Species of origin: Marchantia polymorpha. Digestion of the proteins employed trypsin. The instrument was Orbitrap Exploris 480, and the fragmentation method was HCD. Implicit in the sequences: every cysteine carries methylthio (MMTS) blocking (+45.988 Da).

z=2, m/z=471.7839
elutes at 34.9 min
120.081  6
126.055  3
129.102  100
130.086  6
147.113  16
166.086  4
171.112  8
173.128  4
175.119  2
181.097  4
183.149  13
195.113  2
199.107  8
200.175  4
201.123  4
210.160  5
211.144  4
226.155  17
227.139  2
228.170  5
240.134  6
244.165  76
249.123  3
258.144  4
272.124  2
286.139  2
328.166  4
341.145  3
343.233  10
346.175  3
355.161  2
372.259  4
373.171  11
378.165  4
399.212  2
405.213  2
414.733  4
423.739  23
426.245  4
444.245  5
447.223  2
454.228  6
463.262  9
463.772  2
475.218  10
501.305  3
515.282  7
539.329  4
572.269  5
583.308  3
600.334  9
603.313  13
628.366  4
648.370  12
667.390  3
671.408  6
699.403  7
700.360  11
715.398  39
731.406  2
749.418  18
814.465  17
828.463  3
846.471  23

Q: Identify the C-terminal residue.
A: Lysine, symbol K.

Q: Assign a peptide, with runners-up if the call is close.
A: KVSIGDVPK
Confidence: 99%

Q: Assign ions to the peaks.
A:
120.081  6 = unassigned
126.055  3 = unassigned
129.102  100 = y1-H2O
130.086  6 = y1-NH3
147.113  16 = y1
166.086  4 = unassigned
171.112  8 = unassigned
173.128  4 = unassigned
175.119  2 = unassigned
181.097  4 = unassigned
183.149  13 = unassigned
195.113  2 = unassigned
199.107  8 = unassigned
200.175  4 = a2
201.123  4 = unassigned
210.160  5 = b2-H2O
211.144  4 = b2-NH3
226.155  17 = y2-H2O
227.139  2 = y2-NH3
228.170  5 = b2
240.134  6 = unassigned
244.165  76 = y2
249.123  3 = unassigned
258.144  4 = y5^2+
272.124  2 = internal GDV
286.139  2 = internal IGD
328.166  4 = unassigned
341.145  3 = unassigned
343.233  10 = y3
346.175  3 = unassigned
355.161  2 = unassigned
372.259  4 = unassigned
373.171  11 = internal SIGD
378.165  4 = unassigned
399.212  2 = unassigned
405.213  2 = unassigned
414.733  4 = unassigned
423.739  23 = unassigned
426.245  4 = unassigned
444.245  5 = unassigned
447.223  2 = unassigned
454.228  6 = unassigned
463.262  9 = unassigned
463.772  2 = unassigned
475.218  10 = unassigned
501.305  3 = unassigned
515.282  7 = y5
539.329  4 = unassigned
572.269  5 = unassigned
583.308  3 = b6-NH3
600.334  9 = b6
603.313  13 = unassigned
628.366  4 = y6
648.370  12 = unassigned
667.390  3 = unassigned
671.408  6 = a7
699.403  7 = b7
700.360  11 = unassigned
715.398  39 = y7
731.406  2 = unassigned
749.418  18 = unassigned
814.465  17 = y8
828.463  3 = unassigned
846.471  23 = unassigned